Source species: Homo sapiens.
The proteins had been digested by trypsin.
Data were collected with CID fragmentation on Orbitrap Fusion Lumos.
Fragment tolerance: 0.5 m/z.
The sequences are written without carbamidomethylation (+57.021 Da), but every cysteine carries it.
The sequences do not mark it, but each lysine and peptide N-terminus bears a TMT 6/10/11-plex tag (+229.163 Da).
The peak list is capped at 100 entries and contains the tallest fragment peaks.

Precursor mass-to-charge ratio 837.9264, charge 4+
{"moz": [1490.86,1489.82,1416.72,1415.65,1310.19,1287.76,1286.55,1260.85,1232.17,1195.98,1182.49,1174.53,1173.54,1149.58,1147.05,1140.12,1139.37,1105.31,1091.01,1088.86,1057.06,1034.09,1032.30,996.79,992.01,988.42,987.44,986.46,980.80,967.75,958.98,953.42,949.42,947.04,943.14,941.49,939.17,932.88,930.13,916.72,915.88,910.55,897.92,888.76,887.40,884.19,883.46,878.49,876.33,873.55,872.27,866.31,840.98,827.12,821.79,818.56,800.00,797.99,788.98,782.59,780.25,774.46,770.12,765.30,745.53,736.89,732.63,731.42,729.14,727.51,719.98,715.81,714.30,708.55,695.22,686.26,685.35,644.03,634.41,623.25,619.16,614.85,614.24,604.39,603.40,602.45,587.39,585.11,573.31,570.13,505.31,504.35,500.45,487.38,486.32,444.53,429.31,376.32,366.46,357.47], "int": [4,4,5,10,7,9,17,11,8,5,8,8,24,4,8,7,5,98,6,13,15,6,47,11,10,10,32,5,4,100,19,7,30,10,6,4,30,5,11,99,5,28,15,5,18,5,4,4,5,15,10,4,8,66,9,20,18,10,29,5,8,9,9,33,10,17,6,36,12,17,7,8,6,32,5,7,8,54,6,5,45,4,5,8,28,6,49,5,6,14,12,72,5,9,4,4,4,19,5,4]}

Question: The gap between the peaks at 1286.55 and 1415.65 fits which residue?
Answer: The step is 129.10; glutamate (E) has residue mass 129.04 and matches it.

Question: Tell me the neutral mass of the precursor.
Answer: Applying (m/z − 1.00728) × 4 yields 3347.676 Da.

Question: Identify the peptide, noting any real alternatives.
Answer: AAGAGEDADWLEGGS[+79.9663]PVSGQLLAGVQVQK - 0.98

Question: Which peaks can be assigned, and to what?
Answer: {"y_1": 376.32, "b_3": 429.31, "y_2-H2O": 486.32, "y_2-NH3": 487.38, "b_4": 500.45, "y_2": 504.35, "y_2 iso1": 505.31, "b_10 2+": 587.39, "y_3": 603.40, "y_3 iso1": 604.39, "b_11 2+": 644.03, "b_12 2+": 708.55, "y_12 2+": 729.14, "y_4": 731.42, "b_13 2+": 736.89, "b_14 2+": 765.30, "b_15-H3PO4 2+": 800.00, "y_14 2+": 827.12, "y_6": 887.40, "y_15 2+": 910.55, "y_16-H2O 2+": 930.13, "y_16 2+": 939.17, "b_17 2+": 947.04, "y_17 2+": 967.75, "b_9": 987.44, "b_9 iso1": 988.42, "y_18 2+": 1032.30, "b_20-H3PO4 2+": 1034.09, "y_19 2+": 1088.86, "b_22-H3PO4 2+": 1147.05, "b_10": 1173.54, "b_10 iso1": 1174.53, "b_23-H3PO4 2+": 1182.49, "b_25-H3PO4 2+": 1260.85, "b_11": 1286.55, "b_12": 1415.65, "b_12 iso1": 1416.72}

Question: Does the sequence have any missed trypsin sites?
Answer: Missed cleavages: none.

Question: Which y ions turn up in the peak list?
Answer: y1, y2, y3, y4, y6, y12, y14, y15, y16, y17, y18 and y19.